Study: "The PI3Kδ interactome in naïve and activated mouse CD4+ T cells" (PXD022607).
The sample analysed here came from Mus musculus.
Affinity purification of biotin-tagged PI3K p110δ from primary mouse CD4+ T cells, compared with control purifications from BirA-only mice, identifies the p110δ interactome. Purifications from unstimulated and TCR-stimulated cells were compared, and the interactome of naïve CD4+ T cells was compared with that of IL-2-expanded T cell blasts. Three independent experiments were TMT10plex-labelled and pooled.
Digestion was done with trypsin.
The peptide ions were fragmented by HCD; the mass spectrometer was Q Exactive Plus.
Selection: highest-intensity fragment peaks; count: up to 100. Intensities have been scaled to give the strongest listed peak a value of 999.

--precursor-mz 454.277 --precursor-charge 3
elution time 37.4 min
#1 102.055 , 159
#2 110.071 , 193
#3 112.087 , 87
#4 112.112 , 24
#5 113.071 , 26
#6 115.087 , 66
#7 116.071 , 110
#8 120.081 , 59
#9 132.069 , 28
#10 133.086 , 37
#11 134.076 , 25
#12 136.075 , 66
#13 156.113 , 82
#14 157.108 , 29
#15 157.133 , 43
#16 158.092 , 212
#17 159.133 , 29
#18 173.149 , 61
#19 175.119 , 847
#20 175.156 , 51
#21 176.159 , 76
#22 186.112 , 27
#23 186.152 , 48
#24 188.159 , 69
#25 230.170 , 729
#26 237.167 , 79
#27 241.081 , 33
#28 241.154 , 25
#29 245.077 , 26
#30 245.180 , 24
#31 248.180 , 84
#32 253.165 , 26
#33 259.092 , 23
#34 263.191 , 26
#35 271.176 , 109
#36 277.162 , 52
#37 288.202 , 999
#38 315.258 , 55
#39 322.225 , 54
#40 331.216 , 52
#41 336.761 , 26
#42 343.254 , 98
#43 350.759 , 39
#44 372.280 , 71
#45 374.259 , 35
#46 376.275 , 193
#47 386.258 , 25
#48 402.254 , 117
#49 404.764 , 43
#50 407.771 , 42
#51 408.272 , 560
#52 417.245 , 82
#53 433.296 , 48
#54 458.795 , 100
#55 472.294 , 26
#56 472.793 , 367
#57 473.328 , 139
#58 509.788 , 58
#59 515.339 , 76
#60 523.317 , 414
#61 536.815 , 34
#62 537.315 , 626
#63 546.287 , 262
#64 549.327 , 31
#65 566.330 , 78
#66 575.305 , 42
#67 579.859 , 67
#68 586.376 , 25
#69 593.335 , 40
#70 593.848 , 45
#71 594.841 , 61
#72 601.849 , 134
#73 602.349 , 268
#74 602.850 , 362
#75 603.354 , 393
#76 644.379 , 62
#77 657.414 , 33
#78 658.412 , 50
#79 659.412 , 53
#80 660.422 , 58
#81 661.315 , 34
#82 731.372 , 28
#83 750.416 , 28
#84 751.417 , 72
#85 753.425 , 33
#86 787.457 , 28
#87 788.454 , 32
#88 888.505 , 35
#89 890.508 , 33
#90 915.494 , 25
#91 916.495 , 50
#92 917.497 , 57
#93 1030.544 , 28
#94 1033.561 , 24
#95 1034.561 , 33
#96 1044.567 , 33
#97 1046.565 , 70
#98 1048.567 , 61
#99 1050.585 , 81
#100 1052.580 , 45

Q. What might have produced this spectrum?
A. [+229.1629]-LK[+229.1629]DEEIR (0.99)

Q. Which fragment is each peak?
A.
imm. E	102.06
imm. R-NH3	112.09
y1-H2O	157.11
y1-NH3	158.09
y1	175.12
intact tag	230.17
int EE-H2O	241.08
int DE	245.08
int EE	259.09
y2-NH3	271.18
y2	288.20
a1	315.26
b1	343.25
b2^2	350.76
b3^2	408.27
y3	417.25
b4^2	472.79
y6^2	509.79
b5^2	537.32
y4	546.29
y5	661.32
int K[+229.1629]DEE	731.37

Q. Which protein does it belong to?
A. Cullin-2 (Cul2, Q9D4H8), residues 243 to 249.

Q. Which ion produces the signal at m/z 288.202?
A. Identity of m/z 288.202: y2 - the last 2 residues (IR), charge 1+.

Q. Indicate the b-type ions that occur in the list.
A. b1, b2, b3, b4 and b5.

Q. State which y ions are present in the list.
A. y1, y2, y3, y4, y5 and y6.